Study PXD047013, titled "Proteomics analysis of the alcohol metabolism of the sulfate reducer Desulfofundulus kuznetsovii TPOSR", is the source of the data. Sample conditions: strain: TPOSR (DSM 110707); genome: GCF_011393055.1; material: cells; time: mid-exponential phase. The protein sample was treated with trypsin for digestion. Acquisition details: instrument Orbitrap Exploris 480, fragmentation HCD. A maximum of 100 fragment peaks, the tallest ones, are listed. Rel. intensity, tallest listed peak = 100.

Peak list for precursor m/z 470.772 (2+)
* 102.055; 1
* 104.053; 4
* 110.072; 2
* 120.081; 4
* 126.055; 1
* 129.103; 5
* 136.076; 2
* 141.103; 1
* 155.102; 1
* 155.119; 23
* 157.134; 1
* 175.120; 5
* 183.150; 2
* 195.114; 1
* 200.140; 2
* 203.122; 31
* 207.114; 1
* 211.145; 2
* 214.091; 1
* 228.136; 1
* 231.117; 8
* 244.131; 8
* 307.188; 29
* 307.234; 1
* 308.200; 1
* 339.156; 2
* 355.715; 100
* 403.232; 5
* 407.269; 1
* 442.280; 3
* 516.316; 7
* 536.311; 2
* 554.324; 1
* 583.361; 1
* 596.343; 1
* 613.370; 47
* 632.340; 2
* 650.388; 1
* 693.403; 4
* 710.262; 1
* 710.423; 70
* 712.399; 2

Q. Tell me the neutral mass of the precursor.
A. From (m/z − 1.00728) × 2 we get 939.529 Da.

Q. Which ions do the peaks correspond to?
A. 175.120 y1, 403.232 y3, 516.316 y4, 613.370 y5, 307.188 y5^2+, 710.423 y6, 355.715 y6^2+, 231.117 b2, 596.343 y5-NH3, 693.403 y6-NH3, 203.122 a2, 183.150 internal PI-CO, 195.114 internal PP, 211.145 internal PI, 308.200 internal PPI, 407.269 internal PPIV, 536.311 internal PPIVE, 102.055 E immonium, 104.053 M immonium

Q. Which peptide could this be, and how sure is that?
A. VMPPIVER - almost certain